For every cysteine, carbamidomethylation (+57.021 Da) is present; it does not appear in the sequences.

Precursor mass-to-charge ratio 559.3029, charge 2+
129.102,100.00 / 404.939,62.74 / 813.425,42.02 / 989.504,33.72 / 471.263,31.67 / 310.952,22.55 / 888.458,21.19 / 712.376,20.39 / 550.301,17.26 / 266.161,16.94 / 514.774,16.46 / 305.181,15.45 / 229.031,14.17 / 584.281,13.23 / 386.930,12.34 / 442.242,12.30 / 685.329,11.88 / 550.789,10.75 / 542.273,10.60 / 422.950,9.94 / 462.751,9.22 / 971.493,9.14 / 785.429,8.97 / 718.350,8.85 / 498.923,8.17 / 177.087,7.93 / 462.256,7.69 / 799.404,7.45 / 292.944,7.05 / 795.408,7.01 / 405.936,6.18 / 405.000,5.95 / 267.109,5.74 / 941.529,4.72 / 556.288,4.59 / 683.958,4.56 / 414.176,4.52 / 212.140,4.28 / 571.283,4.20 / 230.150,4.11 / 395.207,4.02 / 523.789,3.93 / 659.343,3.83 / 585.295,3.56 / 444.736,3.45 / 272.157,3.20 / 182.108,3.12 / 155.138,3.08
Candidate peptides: {"KTGLFEHKSA": "99%"}
Mass error: -1.4 ppm
Share of listed intensity explained: 49%
Bonds covered: 8 of 9
Organism: Homo sapiens
Observed mass: 1116.591 Da
Order taken from the database: G3-L4
Assigned peaks:
813.43	b7
989.50	y9
471.26	b8^2
888.46	y8
550.30	precursor-H2O^2
266.16	internal-HK
514.77	b9^2
305.18	y3
442.24	y4
550.79	precursor-NH3^2
542.27	internal-FEHK
462.75	b8-NH3^2
971.49	y9-H2O
785.43	a7
718.35	y6
177.09	y2
462.26	b8-H2O^2
795.41	b7-H2O
267.11	internal-EH
941.53	b8
414.18	internal-FEH
212.14	b2-H2O
571.28	y5
230.15	b2
659.34	b6-NH3
444.74	y8^2

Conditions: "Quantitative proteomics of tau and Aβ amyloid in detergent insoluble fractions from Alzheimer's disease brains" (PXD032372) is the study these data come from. The sample material stems from Homo sapiens. Experimental condition: material: frontal cortex; clinical group: Alzheimer's disease. Cleavage enzyme: Lys-N. Peptides were fragmented with HCD and the spectra were recorded on Orbitrap Eclipse.